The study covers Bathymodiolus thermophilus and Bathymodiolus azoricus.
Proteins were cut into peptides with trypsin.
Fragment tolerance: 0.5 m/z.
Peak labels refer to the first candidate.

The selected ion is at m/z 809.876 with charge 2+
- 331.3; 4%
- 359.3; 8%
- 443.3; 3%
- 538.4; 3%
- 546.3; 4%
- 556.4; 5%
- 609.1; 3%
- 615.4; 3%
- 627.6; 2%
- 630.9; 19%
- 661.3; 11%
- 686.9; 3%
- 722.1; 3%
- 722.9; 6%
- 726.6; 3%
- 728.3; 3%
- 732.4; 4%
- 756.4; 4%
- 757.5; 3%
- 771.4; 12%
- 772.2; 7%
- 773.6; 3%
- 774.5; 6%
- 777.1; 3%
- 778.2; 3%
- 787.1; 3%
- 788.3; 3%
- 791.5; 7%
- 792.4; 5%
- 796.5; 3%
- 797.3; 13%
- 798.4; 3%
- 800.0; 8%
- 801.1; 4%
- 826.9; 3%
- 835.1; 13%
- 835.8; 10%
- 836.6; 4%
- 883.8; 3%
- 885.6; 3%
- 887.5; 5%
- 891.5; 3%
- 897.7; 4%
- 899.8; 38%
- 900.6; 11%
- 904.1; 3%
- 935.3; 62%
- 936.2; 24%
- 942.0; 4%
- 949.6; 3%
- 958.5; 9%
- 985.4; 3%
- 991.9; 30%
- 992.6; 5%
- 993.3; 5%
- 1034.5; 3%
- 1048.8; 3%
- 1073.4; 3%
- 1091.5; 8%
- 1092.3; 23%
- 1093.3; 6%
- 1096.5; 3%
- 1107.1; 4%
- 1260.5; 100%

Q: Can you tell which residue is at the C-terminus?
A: It is histidine (H).

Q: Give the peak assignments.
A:
y4	546.3
y5 +D	661.3
y6 +I	774.5
y7 +L	887.5
y8 +F	1034.5
y10 +PE	1260.5
y10++	630.9
b4	359.3
b7 +PEF	732.4
b9 +LI	958.5
y6-H2O	756.4
a4	331.3
y6-H2O iso1	757.5

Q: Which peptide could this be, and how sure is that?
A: SSAIPEFLIDM[Oxidation]ENH - confident, 98%

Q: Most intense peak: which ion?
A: It is y10 at m/z 1260.5: the last 10 residues (PEFLIDMENH), charge 1+.